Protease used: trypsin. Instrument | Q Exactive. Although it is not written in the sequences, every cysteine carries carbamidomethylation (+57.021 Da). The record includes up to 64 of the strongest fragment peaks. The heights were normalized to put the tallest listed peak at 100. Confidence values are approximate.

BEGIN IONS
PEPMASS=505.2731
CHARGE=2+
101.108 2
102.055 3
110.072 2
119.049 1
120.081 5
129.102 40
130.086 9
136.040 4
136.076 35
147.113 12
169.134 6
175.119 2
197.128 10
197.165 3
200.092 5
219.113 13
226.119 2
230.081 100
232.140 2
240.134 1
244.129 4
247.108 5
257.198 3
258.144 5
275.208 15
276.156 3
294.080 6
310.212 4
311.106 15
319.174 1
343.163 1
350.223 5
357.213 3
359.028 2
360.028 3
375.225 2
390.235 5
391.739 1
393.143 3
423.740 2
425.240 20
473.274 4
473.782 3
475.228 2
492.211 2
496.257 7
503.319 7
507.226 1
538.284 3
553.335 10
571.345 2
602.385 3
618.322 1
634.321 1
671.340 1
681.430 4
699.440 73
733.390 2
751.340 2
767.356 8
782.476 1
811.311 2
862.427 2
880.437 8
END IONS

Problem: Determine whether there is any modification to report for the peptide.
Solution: Yes, modified as follows: oxidation on M2.

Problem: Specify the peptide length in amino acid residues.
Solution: Its length is 8 residues.

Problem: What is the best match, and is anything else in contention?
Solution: YM(+15.99)PVLDKK
Est. probability: 99%

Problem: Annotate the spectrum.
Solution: y6 (699.440); y1-18 (129.102); immonium Y (136.076); internal PVLD (425.240); b2 (311.106); y2 (275.208); y1 (147.113); internal PVLDK (553.335); y1-17 (130.086); y4 (503.319); y3 (390.235); b2-64 (247.108); y6^2 (350.223); internal PVL (310.212); precursor-64^2 (473.274); y6-18 (681.430); y2-18 (257.198); internal LDK (357.213); y5 (602.385); y7^2 (423.740); immonium K (101.108); b6-64 (671.340); b4 (507.226); y7-64 (782.476); y7-64^2 (391.739)

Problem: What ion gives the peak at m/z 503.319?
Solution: You are looking at y4 at m/z 503.319, which corresponds to the last 4 residues (LDKK), charge 1+.

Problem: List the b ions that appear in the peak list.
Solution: b2 and b4.

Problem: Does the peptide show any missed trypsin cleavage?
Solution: No cut occurred after K7, so the count is 1.